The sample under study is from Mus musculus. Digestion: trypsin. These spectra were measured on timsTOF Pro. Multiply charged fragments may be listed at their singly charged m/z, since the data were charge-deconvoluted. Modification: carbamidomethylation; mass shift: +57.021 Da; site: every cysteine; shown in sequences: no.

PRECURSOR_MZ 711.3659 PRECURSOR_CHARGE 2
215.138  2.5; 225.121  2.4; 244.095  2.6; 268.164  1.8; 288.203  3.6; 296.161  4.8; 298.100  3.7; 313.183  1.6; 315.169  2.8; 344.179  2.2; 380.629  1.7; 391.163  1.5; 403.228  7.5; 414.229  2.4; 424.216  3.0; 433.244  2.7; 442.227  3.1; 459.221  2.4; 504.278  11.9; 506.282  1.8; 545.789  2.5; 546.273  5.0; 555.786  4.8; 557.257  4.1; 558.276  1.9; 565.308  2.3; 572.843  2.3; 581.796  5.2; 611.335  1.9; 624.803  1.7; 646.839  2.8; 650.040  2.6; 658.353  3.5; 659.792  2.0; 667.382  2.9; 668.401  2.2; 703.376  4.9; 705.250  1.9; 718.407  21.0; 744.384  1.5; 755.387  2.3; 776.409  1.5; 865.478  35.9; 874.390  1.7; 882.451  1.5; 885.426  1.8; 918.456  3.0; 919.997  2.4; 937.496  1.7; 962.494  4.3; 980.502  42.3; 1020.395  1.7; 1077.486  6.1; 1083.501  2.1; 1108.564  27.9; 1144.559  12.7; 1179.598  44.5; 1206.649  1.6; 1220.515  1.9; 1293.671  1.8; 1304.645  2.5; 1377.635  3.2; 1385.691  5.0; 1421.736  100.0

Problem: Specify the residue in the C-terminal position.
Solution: Arginine (R).

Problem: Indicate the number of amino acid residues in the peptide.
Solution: Peptide length = 11 residues.

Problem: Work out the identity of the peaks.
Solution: y2 at 288.203 | y3 at 403.228 | y4 at 504.278 | y5 at 718.407 | y6 at 865.478 | y6²⁺ at 433.244 | y7 at 980.502 | y8 at 1108.564 | y9 at 1179.598 | y10²⁺ at 646.839 | b4 at 442.227 | b5 at 557.257 | b7 at 918.456 | y7-H2O at 962.494 | y8-NH3²⁺ at 546.273 | y9-NH3²⁺ at 581.796 | b2-H2O at 225.121 | b3-H2O at 296.161 | b4-H2O at 424.216 | a2 at 215.138 | internal QD at 244.095 | internal QDF at 391.163

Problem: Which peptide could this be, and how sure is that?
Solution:
1. EIAQDFK(hib)TDLR (probable)

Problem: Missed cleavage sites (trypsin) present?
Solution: Zero.

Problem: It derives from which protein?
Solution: Histone H3.3 (H3-3a, P84244), residues 74 to 84 (other genes whose proteins hold it: 8).

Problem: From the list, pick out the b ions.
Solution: b4, b5 and b7.

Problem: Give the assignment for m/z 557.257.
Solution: You are looking at b5 at m/z 557.257, which corresponds to the first 5 residues (EIAQD), charge 1+.